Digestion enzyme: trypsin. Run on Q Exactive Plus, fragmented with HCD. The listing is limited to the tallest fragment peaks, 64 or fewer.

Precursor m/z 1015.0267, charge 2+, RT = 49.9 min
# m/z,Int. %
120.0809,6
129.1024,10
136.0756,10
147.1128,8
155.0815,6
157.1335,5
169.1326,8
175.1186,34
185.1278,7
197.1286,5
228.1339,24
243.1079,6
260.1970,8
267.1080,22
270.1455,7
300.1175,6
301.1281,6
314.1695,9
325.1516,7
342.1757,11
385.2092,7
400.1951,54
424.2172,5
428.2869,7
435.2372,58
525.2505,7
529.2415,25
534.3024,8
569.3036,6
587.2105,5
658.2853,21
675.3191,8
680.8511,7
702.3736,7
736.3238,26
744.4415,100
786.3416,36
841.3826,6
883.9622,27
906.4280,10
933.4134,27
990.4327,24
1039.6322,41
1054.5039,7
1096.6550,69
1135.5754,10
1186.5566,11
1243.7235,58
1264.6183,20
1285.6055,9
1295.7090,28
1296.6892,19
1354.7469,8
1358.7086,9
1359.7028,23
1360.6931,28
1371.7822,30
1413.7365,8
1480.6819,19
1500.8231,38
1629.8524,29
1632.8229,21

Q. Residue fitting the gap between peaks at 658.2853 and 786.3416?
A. The peaks are 128.0563 apart, matching glutamine (Q) with residue mass 128.0586.

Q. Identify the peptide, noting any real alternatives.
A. VYHEEQFGPVVPIVPYR
Estimated confidence: confident, 98%

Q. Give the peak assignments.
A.
- y6, 744.4415
- y10, 1096.6550
- y3, 435.2372
- y11, 1243.7235
- b3, 400.1951
- y9, 1039.6322
- y13, 1500.8231
- b6, 786.3416
- y1, 175.1186
- y12, 1371.7822
- y14, 1629.8524
- b7, 933.4134
- y15++, 883.9622
- b4, 529.2415
- b8, 990.4327
- internal HE, 267.1080
- b5, 658.2853
- b10, 1186.5566
- imm(Y), 136.0756
- y4, 534.3024
- y12-NH3, 1354.7469
- internal PV-CO, 169.1326
- internal GP, 155.0815
- internal YH, 301.1281
- imm(F), 120.0809
- internal PV, 197.1286

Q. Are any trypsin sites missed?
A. There are none.

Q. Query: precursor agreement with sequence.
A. The calculated m/z equals 1015.0307; accordingly, the error equals -4.0 ppm.

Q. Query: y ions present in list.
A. y1, y3, y4, y6, y9, y10, y11, y12, y13, y14 and y15.